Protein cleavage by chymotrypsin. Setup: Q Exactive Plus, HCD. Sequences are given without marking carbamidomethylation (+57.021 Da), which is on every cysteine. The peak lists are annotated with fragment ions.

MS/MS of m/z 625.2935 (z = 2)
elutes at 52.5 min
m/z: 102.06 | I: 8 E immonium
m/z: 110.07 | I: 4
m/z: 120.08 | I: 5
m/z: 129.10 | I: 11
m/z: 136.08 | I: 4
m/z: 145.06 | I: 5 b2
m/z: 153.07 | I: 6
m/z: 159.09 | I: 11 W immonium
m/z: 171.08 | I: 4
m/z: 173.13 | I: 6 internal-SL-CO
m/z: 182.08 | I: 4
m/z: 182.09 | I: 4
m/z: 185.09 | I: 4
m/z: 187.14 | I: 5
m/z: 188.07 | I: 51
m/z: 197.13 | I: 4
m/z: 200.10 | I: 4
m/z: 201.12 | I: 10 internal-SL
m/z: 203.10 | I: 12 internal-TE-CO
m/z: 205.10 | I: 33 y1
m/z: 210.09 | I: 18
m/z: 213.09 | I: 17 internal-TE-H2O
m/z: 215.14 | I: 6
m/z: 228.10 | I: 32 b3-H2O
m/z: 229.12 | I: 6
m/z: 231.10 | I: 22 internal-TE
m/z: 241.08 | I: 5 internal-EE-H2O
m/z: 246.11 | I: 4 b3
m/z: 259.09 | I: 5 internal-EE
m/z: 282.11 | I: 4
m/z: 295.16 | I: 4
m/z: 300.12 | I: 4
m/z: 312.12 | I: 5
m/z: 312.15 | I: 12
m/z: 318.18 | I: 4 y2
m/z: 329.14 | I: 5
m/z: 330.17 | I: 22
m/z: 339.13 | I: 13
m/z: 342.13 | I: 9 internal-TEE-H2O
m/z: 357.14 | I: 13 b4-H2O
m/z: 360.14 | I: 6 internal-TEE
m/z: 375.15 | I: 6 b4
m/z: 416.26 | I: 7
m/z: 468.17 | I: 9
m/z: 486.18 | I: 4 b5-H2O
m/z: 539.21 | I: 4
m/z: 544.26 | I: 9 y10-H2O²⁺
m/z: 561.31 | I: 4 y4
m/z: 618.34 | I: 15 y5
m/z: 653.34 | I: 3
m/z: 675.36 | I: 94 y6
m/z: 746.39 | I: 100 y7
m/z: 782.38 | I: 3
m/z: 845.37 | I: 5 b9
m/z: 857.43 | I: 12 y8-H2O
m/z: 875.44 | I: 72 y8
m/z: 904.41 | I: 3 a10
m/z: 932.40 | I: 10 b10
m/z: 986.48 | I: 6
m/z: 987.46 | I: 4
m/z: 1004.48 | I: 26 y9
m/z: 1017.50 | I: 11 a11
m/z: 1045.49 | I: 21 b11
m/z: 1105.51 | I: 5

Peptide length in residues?
12 residues.

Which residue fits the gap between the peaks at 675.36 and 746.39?
The two peaks differ by 71.03; this matches alanine (A), residue mass 71.04.

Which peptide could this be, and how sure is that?
GSTEEAGGRSLW
Estimated confidence: 0.99
Competing matches: none

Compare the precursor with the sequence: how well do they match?
theoretical_mz=625.2940; error=-0.8 ppm.

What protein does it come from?
Transmembrane protein 41A (TMEM41A, Q96HV5), residues 32 to 43.